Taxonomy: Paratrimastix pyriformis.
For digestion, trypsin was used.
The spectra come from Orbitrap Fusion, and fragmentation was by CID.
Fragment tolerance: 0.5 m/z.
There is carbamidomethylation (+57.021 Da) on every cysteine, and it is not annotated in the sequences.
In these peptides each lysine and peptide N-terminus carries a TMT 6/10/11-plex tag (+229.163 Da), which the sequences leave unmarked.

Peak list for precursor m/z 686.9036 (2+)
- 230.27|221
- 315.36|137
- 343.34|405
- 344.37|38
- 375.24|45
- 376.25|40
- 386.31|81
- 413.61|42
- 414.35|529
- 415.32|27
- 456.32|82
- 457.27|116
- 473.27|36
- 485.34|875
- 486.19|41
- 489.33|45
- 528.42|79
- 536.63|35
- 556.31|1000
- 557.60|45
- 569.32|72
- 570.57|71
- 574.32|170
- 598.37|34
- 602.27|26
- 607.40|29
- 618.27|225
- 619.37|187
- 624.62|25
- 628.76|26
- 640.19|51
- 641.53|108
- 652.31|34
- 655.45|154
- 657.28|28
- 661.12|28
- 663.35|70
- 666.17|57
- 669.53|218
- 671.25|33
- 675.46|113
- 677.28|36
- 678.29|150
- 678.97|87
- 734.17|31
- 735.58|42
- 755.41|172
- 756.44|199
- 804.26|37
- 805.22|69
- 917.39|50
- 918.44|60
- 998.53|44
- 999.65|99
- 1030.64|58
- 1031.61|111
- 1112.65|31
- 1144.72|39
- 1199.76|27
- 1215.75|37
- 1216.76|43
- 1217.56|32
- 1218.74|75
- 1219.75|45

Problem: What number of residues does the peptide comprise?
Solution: The peptide has 10 residues.

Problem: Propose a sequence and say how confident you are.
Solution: LLLADNEISR
How sure: 99%

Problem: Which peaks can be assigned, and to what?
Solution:
315.36  a1
343.34  b1
375.24  y3
456.32  b2
569.32  b3
618.27  y5
755.41  b5
804.26  y7
917.39  y8
998.53  b7
1030.64  y9

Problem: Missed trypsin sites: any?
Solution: None present.

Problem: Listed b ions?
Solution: b1, b2, b3, b5 and b7.